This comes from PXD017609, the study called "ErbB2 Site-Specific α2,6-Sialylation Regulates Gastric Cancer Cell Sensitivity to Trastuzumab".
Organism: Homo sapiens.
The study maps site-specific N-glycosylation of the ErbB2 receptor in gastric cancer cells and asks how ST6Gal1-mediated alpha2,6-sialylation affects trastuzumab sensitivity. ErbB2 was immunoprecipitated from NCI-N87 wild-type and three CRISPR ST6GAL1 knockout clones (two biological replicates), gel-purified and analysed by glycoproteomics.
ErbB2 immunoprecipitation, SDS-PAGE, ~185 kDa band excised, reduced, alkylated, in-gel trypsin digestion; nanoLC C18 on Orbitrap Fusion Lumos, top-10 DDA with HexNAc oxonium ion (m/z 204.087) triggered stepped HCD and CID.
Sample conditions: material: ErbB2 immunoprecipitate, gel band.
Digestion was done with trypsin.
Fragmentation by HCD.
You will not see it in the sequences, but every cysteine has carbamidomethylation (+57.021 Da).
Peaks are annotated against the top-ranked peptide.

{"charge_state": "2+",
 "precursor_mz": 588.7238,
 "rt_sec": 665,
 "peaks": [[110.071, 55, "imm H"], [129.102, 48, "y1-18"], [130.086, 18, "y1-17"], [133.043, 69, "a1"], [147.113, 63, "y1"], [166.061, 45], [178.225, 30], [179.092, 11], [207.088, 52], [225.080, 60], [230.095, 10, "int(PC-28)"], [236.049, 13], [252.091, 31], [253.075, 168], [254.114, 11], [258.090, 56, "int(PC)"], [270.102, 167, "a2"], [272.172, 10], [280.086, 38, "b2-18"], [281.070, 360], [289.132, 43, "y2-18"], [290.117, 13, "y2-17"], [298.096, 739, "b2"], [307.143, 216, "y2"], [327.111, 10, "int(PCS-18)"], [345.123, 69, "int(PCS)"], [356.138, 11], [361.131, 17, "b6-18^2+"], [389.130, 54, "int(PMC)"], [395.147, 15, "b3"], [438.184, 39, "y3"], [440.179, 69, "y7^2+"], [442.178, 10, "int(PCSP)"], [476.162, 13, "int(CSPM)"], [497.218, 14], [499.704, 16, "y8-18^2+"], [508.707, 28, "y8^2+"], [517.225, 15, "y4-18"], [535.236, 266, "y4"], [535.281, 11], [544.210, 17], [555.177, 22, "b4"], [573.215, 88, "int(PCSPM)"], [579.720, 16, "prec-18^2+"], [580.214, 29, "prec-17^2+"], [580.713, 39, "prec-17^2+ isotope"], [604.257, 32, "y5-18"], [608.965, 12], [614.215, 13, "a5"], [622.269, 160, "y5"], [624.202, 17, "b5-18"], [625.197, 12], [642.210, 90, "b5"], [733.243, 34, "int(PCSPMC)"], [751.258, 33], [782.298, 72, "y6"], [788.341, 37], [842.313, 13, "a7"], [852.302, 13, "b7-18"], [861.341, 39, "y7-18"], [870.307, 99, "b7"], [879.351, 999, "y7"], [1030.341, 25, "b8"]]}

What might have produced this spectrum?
{"CHPCSPMCK": "almost certain"}

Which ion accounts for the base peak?
That's y7 at m/z 879.351, in other words the last 7 residues (PCSPMCK), charge 1+.

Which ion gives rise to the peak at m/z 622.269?
Peak at m/z 622.269, assigned y5: the last 5 residues (SPMCK), charge 1+.